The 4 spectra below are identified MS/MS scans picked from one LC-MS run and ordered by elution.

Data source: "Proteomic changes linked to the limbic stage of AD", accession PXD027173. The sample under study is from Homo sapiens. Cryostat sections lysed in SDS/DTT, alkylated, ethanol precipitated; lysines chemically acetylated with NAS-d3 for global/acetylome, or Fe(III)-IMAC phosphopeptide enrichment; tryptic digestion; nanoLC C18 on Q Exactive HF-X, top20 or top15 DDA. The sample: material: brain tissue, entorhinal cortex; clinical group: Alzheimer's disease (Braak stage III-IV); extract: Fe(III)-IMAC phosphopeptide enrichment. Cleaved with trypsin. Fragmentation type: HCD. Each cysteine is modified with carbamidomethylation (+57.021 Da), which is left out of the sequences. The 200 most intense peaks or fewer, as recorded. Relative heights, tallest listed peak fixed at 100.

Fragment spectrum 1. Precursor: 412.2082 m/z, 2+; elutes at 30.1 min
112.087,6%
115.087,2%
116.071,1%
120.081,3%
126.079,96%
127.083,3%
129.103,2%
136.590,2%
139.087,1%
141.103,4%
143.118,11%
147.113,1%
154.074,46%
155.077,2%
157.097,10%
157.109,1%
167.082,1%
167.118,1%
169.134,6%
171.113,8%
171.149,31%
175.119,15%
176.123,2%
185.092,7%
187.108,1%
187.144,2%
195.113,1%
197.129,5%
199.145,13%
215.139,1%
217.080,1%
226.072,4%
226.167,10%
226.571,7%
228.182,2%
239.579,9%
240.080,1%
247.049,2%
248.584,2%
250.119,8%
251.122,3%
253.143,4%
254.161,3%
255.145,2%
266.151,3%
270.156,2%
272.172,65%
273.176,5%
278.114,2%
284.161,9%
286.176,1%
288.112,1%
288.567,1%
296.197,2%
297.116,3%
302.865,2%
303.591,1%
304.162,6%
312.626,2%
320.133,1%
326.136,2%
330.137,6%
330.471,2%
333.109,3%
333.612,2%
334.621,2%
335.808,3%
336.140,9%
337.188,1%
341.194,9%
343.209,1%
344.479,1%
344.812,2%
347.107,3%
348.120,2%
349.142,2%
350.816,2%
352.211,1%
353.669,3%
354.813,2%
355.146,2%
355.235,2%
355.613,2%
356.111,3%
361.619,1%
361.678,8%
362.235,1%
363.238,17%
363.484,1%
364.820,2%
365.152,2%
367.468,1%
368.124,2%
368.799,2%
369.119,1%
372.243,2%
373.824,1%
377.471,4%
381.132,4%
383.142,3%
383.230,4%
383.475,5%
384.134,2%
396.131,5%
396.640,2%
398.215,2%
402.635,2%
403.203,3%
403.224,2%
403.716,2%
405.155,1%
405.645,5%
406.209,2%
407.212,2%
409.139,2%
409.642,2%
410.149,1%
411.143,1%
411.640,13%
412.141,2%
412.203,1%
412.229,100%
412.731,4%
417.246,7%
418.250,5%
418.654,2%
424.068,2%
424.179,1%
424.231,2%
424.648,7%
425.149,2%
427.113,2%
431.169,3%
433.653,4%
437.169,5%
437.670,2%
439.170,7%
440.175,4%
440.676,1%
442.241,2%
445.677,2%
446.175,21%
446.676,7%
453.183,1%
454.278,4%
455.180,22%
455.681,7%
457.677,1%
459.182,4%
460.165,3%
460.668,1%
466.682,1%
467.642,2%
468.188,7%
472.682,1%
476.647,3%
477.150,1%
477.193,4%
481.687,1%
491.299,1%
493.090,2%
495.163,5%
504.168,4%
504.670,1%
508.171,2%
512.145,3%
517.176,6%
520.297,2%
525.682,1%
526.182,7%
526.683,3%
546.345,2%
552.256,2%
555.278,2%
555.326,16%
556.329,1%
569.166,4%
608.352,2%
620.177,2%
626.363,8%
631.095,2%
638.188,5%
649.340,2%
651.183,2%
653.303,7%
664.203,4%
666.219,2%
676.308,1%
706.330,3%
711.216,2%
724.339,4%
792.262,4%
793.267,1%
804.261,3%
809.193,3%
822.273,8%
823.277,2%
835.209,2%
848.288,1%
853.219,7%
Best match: VATIS[+79.9663]PR [0.99]
Taxon: Homo sapiens; Measured neutral mass: 822.402 Da
Fragment ions:
* 272.172 = y2
* 555.326 = y5-H3PO4
* 175.119 = y1
* 143.118 = a2
* 341.194 = y3-H3PO4
* 171.113 = b2
* 626.363 = y6-H3PO4
* 439.170 = y3
* 653.303 = y5
* 112.087 = Imm-R-NH3
* 273.176 = y2 M+1
* 454.278 = y4-H3PO4
* 440.175 = y3 M+1
* 724.339 = y6
* 353.669 = y6-H2O²⁺
* 403.203 = precursor-H2O²⁺
* 254.161 = y2-H2O
* 706.330 = y6-H2O
* 552.256 = y4
* 255.145 = y2-NH3
* 176.123 = y1 M+1
* 286.176 = int(ATI)
* 556.329 = y5-H3PO4 M+1
* 157.109 = y1-H2O

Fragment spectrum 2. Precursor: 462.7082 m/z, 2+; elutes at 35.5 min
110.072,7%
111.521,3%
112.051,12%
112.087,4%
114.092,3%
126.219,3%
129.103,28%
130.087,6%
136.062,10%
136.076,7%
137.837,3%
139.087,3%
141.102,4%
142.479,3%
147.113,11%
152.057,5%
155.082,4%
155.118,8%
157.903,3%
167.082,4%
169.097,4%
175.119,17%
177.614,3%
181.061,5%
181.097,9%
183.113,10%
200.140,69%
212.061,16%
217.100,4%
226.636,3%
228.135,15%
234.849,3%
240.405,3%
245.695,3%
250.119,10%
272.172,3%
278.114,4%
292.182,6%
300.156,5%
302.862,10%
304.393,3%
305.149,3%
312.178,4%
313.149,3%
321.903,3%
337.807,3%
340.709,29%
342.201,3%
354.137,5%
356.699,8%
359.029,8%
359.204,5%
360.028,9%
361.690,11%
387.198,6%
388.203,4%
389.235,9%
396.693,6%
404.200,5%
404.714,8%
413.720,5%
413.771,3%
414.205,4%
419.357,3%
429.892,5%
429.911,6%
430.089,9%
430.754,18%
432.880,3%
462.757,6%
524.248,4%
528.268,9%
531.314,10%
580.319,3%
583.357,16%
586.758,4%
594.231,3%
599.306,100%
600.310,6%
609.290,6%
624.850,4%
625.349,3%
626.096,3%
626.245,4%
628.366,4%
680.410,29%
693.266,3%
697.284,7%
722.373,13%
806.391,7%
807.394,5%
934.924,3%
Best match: NIAS[+79.9663]FHR [0.98]
Taxon: Homo sapiens; Measured neutral mass: 923.402 Da
Fragment ions:
* 599.306 = y5-H3PO4
* 200.140 = a2
* 175.119 = y1
* 228.135 = b2
* 528.268 = y4-H3PO4
* 356.699 = y6-H3PO4²⁺
* 697.284 = y5
* 110.072 = Imm-H
* 600.310 = y5-H3PO4 M+1
* 300.156 = y5-H3PO4²⁺
* 413.720 = precursor-H3PO4²⁺
* 112.087 = Imm-R-NH3
* 626.245 = y4
* 312.178 = y2

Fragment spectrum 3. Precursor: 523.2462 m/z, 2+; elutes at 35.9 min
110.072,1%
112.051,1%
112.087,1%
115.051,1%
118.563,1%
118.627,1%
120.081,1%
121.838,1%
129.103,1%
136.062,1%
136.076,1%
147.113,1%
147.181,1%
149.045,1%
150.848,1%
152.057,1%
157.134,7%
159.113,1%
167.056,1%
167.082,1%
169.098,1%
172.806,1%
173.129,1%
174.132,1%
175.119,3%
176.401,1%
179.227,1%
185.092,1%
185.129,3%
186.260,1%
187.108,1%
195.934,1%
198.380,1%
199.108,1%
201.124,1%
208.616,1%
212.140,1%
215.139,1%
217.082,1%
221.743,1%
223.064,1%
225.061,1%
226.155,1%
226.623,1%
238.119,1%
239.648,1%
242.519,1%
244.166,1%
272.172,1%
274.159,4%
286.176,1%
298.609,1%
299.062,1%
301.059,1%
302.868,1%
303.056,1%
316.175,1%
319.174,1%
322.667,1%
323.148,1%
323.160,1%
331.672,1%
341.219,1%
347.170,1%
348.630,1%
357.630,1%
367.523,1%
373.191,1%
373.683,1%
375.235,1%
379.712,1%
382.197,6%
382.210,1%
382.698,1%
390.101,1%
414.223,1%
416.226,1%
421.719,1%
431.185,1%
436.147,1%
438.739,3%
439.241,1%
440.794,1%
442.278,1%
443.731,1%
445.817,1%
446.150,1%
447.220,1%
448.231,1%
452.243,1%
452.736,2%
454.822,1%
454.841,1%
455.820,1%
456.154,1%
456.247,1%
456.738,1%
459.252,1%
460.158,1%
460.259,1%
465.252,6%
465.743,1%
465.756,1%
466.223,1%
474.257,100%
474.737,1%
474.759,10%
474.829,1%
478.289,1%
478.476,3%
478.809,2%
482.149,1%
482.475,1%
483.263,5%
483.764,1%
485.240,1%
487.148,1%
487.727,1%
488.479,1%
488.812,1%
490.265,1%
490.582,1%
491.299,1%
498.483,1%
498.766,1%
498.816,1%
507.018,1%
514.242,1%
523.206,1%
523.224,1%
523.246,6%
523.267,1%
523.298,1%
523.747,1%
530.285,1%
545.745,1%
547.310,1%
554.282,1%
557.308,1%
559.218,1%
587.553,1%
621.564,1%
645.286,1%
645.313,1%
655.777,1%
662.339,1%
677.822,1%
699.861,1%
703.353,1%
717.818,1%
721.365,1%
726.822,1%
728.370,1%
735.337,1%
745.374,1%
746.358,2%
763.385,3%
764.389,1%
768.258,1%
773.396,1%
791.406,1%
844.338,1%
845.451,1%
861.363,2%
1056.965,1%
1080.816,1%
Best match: ALTDS[+79.9663]FRR [0.99]
Taxon: Homo sapiens; Measured neutral mass: 1044.478 Da
Fragment ions:
* 474.257 = precursor-H3PO4²⁺
* 474.759 = precursor-H3PO4²⁺ M+1
* 157.134 = a2
* 382.197 = y6-H3PO4²⁺
* 523.246 = precursor²⁺
* 274.159 = y4-H3PO4²⁺
* 185.129 = b2
* 763.385 = y6-H3PO4
* 438.739 = y7-H3PO4²⁺
* 175.119 = y1
* 861.363 = y6
* 662.339 = y5-H3PO4
* 431.185 = y6²⁺
* 331.672 = y5-H3PO4²⁺
* 514.242 = precursor-H2O²⁺
* 547.310 = y4-H3PO4
* 773.396 = b7-H3PO4
* 112.087 = Imm-R-NH3
* 478.289 = y3
* 286.176 = b3
* 645.286 = y4
* 523.747 = precursor²⁺ M+1
* 764.389 = y6-H3PO4 M+1
* 215.139 = int(LT)
* 487.727 = y7²⁺
* 120.081 = Imm-F
* 382.698 = y6-H3PO4²⁺ M+1
* 439.241 = y7-H3PO4²⁺ M+1
* 844.338 = y6-NH3
* 323.148 = y4²⁺
* 217.082 = int(TD)

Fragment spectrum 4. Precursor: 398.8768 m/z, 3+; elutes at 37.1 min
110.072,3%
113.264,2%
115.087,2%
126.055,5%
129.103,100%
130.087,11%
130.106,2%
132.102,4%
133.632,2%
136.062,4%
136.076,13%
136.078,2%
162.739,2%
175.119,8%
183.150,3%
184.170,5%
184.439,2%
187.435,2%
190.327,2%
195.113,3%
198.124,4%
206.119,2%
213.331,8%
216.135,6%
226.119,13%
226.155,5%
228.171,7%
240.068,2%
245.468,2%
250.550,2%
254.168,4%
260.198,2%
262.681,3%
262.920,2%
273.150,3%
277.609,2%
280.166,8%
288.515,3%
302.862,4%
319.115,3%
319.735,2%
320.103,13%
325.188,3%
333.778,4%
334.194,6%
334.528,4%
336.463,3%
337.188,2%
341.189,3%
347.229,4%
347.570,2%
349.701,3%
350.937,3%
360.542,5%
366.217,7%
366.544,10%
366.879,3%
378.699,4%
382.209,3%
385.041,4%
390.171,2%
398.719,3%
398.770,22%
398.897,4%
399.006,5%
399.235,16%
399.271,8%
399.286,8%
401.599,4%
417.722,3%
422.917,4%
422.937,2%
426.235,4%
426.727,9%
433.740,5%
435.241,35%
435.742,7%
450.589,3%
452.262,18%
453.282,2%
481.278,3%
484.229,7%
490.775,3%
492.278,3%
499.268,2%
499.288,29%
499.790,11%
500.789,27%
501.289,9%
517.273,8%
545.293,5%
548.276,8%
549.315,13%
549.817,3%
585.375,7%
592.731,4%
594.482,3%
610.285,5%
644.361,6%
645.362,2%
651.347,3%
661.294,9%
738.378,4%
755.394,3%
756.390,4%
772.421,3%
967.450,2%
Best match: VKPQVS[+79.9663]ESKL [0.95]
Taxon: Homo sapiens; Measured neutral mass: 1193.609 Da
Fragment ions:
* 435.241 = y8-H3PO4²⁺
* 499.288 = y9-H3PO4²⁺
* 499.790 = y9-H3PO4²⁺ M+1
* 548.276 = y9²⁺
* 435.742 = y8-H3PO4²⁺ M+1
* 484.229 = y8²⁺
* 366.217 = precursor-H3PO4³⁺
* 228.171 = b2
* 644.361 = y6-H3PO4
* 545.293 = y5-H3PO4
* 132.102 = y1
* 347.229 = y3
* 273.150 = y5-H3PO4²⁺
* 325.188 = int(PQV)
* 772.421 = y7-H3PO4
* 453.282 = b4
* 260.198 = y2
* 645.362 = y6-H3PO4 M+1
* 967.450 = y8